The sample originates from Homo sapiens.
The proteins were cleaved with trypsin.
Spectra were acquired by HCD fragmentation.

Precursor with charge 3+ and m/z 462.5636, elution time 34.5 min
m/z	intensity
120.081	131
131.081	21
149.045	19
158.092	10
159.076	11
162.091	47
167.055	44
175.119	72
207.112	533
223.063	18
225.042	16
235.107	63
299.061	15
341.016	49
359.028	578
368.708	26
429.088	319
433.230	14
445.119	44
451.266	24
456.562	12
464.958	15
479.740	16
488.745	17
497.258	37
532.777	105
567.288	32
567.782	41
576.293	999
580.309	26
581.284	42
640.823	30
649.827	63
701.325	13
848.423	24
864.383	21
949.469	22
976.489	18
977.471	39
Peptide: SFSAQEREYIR (0.99)
Modifications: none
Formula: C60H92N18O20
Calculated mass: 1384.6735 Da
Protein: StAR-related lipid transfer protein 3 (STARD3, Q14849)
Location: 230-240
Protein's organism: Homo sapiens
Neutral mass: 1384.669 Da
What each peak is:
y9++	576.293
a2+	207.112
imm(F)	120.081
y8++	532.777
y1+	175.119
y10++	649.827
b2+	235.107
y9-NH3++	567.782
y7++	497.258
y9-H2O++	567.288
y10-H2O++	640.823
y4+	580.309
y5++	368.708
y3+	451.266
y6-NH3+	848.423
internal-SA-CO	131.081
y7-NH3+	976.489
y7-NH3++	488.745
y6++	433.230
p-H2O+++	456.562
internal-SA	159.076
y1-NH3+	158.092